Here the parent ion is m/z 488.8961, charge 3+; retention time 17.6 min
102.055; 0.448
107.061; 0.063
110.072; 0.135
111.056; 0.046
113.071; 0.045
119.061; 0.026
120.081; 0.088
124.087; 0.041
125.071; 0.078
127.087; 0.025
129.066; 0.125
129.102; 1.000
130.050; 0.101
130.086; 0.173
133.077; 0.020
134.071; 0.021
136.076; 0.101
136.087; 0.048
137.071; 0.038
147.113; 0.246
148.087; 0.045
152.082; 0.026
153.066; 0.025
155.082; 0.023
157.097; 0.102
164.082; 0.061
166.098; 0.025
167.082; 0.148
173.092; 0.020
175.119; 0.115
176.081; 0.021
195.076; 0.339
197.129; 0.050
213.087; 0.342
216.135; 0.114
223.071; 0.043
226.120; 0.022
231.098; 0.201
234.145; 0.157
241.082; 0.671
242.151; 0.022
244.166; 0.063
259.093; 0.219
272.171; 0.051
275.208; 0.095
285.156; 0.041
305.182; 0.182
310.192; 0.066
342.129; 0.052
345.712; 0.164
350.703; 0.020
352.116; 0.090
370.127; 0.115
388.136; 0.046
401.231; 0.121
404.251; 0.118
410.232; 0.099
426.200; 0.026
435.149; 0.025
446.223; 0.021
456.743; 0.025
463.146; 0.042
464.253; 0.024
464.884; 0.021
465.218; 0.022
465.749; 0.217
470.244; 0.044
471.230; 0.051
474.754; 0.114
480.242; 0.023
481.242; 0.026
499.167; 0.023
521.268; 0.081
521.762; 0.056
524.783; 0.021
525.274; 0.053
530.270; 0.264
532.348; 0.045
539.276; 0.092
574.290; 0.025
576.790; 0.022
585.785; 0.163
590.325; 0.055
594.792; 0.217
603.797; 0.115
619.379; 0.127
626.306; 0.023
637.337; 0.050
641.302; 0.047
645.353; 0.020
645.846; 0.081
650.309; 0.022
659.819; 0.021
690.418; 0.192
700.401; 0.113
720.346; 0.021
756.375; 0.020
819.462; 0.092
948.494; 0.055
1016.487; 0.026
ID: EEEEEEASKVASK (confidence 99%)
Mods: none | Elemental formula: C59H97N15O28 | Precursor mass error: +2.5 ppm | Backbone bonds with an ion: 11 of 12 | Residues whose order the peaks leave open: none
Assigned peaks:
- y1-H2O, 129.102
- b2-H2O, 241.082
- a1, 102.055
- y10-H2O++, 530.270
- y1, 147.113
- b2, 259.093
- y9-H2O++, 465.749
- y11-H2O++, 594.792
- a2, 231.098
- y7, 690.418
- y3, 305.182
- y1-NH3, 130.086
- y7++, 345.712
- y2, 234.145
- y6, 619.379
- y8-H2O++, 401.231
- y4, 404.251
- b3-H2O, 370.127
- y11++, 603.797
- y2-H2O, 216.135
- y9++, 474.754
- y8++, 410.232
- y10++, 539.276
- y8, 819.462
- y6++, 310.192
- y9, 948.494
- b3, 388.136
- y5, 532.348
- b4-H2O, 499.167

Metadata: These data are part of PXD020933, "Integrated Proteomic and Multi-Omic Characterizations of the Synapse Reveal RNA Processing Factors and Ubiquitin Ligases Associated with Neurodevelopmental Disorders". Species in the dataset: Homo sapiens and Mus musculus. PSD fractionation (sucrose/Triton/deoxycholate) or antibody immunoprecipitation from cortex lysate; SDS-PAGE, gel slices trypsin-digested, peptides extracted, stage-tip desalting; nanoLC (EASY-nLC1200) on Q Exactive Plus Orbitrap. Experimental condition: strain: hiPSC-derived induced neurons; material: induced neurons; time: 3 weeks; extract: postsynaptic density fraction. Digestion was done with trypsin. Fragment ions were generated by HCD.